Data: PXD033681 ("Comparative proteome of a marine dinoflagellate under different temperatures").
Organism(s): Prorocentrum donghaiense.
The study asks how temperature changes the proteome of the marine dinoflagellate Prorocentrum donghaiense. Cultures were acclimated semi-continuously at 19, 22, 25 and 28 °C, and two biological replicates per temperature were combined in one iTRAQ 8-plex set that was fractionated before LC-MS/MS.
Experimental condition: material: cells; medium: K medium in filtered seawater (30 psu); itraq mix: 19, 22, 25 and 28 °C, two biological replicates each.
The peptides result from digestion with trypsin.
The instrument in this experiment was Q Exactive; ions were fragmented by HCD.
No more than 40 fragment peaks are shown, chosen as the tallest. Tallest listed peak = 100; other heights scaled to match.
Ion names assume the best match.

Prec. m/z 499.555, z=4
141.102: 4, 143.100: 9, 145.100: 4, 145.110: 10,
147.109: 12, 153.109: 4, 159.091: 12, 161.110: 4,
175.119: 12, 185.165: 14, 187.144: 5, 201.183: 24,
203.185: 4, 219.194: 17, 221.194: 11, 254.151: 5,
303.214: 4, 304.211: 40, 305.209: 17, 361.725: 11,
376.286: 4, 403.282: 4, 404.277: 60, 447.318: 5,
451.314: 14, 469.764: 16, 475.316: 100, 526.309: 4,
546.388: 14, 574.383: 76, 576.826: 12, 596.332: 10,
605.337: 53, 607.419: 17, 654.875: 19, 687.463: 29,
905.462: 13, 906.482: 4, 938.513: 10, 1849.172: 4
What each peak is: 175.119 (y1+), 607.419 (y2+), 304.211 (y2++), 361.725 (y3++), 938.513 (y5+), 469.764 (y5++), 526.309 (y6++), 576.826 (y7++), 605.337 (y8++), 654.875 (y9++), 404.277 (b1+), 475.316 (b2+), 574.383 (b3+), 687.463 (b4+), 596.332 (y8-H2O++), 376.286 (a1+), 447.318 (a2+), 546.388 (a3+), 305.209 (whole tag)
Leading candidate: (+304.21)-VAVLVGTITDDK(+304.21)R
Match probability: 0.99
Theoretical neutral mass: 1994.1985 Da
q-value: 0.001
Measured neutral mass: 1994.191 Da
Residues whose order the peaks leave open: T9-D10